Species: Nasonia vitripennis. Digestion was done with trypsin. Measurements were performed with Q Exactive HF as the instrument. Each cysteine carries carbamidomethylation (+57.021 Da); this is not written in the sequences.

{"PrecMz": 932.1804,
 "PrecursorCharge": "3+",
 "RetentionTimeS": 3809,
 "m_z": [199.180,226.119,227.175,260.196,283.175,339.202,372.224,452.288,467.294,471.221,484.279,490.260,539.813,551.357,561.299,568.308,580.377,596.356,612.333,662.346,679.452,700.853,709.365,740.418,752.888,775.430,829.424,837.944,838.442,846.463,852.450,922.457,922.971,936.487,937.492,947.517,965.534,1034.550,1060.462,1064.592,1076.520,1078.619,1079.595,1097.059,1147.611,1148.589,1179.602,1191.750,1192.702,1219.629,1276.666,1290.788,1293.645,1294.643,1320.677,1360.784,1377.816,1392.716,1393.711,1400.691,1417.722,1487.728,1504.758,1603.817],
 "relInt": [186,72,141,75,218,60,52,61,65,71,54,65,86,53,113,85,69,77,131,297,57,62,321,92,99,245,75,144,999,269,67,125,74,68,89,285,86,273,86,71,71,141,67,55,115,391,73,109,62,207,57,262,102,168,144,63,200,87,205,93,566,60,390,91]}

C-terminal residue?
Arginine (R)

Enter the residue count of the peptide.
26 residues long.

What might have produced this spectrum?
1. LIEQQKPQLLVSPTANSTAITASVER 99%

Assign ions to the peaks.
199.180 is a2, 226.119 is internal PQ, 227.175 is b2, 339.202 is internal PQL, 452.288 is internal PQLL, 467.294 is internal KPQL, 471.221 is internal PTANS, 484.279 is b4, 490.260 is y4, 539.813 is b9++, 551.357 is internal PQLLV, 561.299 is y5, 596.356 is b10++, 612.333 is b5, 662.346 is y6, 700.853 is y14-NH3++, 709.365 is y14++, 740.418 is b6, 752.888 is y15++, 775.430 is y7, 846.463 is y8, 947.517 is y9, 965.534 is b8, 1034.550 is y10, 1078.619 is b9, 1147.611 is y22-NH3++, 1148.589 is y11, 1219.629 is y12, 1290.788 is b11, 1320.677 is y13, 1360.784 is b12-NH3, 1377.816 is b12, 1400.691 is y14-NH3, 1417.722 is y14, 1487.728 is y15-NH3, 1504.758 is y15, 1603.817 is y16

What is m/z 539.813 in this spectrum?
m/z 539.813, ion b9++, the first 9 residues (LIEQQKPQL), charge 2+.

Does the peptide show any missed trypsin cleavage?
No site was missed.

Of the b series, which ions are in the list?
b2, b4, b5, b6, b8, b9, b10, b11 and b12.